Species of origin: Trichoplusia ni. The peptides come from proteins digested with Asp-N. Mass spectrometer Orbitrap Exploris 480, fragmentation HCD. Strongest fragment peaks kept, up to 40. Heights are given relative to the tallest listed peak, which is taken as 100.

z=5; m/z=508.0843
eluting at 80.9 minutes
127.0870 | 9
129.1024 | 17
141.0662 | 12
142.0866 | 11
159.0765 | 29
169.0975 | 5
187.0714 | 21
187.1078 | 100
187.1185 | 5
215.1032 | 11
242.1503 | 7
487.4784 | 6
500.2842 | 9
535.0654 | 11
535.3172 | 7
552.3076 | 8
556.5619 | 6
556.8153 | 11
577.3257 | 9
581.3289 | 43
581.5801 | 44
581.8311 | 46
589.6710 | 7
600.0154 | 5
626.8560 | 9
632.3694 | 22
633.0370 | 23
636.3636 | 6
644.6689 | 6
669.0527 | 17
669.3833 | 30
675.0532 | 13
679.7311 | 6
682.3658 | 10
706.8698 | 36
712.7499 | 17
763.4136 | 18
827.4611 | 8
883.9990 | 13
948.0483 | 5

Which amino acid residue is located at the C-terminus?
V, valine.

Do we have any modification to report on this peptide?
Yes, the peptide is modified: carbamidomethylation on C11.

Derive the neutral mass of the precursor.
Take the m/z, subtract 1.00728, multiply what remains by 5, and you get 2535.385 Da.

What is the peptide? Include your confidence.
DVGEIQKLKIC(cam)LTRPPSTPERV - confident, 99%

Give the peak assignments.
internal GE-28 159.0765
internal GE 187.0714
a2 187.1078
b2 215.1032
internal IQ 242.1503
y4 500.2842
y15^3 589.6710
y11^2 626.8560
y16^3 632.3694
y17^3 675.0532
y12^2 706.8698
y18^3 712.7499
y13^2 763.4136
y14^2 827.4611
y15^2 883.9990
y16^2 948.0483